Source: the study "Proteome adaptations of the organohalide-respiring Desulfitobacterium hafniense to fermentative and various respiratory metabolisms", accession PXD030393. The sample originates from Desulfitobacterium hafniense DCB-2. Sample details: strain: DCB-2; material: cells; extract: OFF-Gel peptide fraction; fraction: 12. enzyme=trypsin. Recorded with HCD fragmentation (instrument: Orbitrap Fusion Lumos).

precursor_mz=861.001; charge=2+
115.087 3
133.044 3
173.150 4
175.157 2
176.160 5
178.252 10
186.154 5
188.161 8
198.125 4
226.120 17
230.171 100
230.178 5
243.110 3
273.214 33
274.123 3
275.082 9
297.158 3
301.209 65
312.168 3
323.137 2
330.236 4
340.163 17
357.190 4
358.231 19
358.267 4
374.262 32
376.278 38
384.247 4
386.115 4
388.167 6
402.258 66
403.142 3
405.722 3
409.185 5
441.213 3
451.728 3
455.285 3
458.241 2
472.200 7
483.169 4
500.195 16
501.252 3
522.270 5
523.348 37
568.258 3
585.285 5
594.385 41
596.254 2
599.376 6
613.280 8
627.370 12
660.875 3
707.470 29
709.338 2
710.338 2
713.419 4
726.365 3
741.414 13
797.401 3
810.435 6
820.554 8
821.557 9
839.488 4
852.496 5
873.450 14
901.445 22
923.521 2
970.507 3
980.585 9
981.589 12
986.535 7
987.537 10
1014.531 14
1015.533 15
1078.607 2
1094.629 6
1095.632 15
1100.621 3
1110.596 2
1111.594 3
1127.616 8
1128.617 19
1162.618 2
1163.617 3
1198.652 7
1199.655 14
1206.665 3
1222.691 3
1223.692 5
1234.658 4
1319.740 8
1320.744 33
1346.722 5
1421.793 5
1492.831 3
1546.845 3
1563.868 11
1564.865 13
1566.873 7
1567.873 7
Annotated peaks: whole tag 230.171 | b2 402.258 | b1 301.209 | y3 594.385 | y1 376.278 | y2 523.348 | a1 273.214 | a2 374.262 | y4 707.470 | b6 901.445 | internal-PQ 226.120 | internal-PQN 340.163 | internal-PQNC[Carbamidomethyl] 500.195 | b7 13C 1015.533 | a6 873.450 | b7 1014.531 | b5 741.414 | b4 627.370 | internal-NC[Carbamidomethyl] 275.082 | y5 13C 821.557 | y6 980.585 | y5 820.554 | internal-PQNC[Carbamidomethyl]I 613.280 | b8 1127.616 | y9 1319.740 | b9 1198.652 | a7 986.535 | y7 1094.629 | internal-NC[Carbamidomethyl]I 388.167 | a4 599.376 | b2-H2O 384.247 | y1-H2O 358.267 | internal-PQ-CO 198.125 | a5 713.419 | immonium C(cam) 133.044 | internal-QN 243.110 | internal-QNC[Carbamidomethyl] 403.142 | internal-C[Carbamidomethyl]I 274.123 | internal-TPQN 441.213 | y8 1222.691 | internal-NC[Carbamidomethyl]IL 501.252 | internal-PQNC[Carbamidomethyl]IL 726.365 | b8-NH3 1110.596
Leading candidate: [TMT6plex]-ATPQNC[Carbamidomethyl]ILAFK[TMT6plex]
Confidence: firm
Runners-up: n/a
Modifications: a TMT 6/10/11-plex tag on the N-terminus, carbamidomethylation on C6 and a TMT 6/10/11-plex tag on K11; Chemical formula: C72[13C]8H131N17[15N]2O20S; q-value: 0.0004; Protein match: SHOCT domain-containing protein (Dhaf_2151, B8FS47); Organism: Desulfitobacterium hafniense; Observed mass: 1719.987 Da; Order not shown by the fragments: none